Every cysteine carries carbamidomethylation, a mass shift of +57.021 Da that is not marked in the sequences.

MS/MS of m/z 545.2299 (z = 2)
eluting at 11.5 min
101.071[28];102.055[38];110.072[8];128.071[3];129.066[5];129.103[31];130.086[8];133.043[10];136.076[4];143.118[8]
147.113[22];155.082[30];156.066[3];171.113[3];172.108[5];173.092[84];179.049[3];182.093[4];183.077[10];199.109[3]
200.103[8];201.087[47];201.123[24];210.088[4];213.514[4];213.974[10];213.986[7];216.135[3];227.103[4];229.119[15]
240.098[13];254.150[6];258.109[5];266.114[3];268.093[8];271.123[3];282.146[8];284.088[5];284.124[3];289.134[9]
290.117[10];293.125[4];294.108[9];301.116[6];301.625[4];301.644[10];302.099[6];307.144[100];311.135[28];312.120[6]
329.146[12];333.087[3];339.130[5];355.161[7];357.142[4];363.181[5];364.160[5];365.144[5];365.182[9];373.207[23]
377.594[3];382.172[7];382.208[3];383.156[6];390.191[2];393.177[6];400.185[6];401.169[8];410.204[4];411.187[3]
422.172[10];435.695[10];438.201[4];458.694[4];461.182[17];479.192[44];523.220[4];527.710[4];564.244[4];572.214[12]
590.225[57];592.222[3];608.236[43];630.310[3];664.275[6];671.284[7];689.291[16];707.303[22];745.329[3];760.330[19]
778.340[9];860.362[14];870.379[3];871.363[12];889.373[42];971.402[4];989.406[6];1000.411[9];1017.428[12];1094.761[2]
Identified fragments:
102.055 imm(E)
129.103 y1-18
130.086 y1-17
133.043 imm(C(cam))
143.118 int(AV-28)
147.113 y1
171.113 int(AV)
173.092 a2
183.077 b2-18
201.087 b2
201.123 int(VE-28)
229.119 int(VE)
282.146 int(Q(-17.03)AV)
284.088 int(EGD-18)
284.124 a3
289.134 y2-18
290.117 y2-17
294.108 b3-18
302.099 int(EGD)
307.144 y2
312.120 b3
333.087 int(GDC)
355.161 a4
365.144 b4-18
383.156 b4
401.169 int(VEGD)
411.187 int(EQ(-17.03)AV)
422.172 y3
461.182 y4-18
479.192 y4
590.225 y5-18
608.236 y5
689.291 y6-18
707.303 y6
760.330 y7-18
778.340 y7
871.363 y8-18
889.373 y8
1000.411 y9-18
Peptide: AEQ(-17.03)AVEGDCK (leaning)

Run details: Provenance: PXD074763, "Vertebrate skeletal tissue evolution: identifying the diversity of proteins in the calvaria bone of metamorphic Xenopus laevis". Sample origin: Xenopus laevis. The sample: material: calvaria bone (frontoparietal); time: stage NF60 (metamorphic tadpole). Peptides were produced with trypsin as the protease. For these measurements the instrument was Q Exactive HF-X and fragmentation was done by HCD.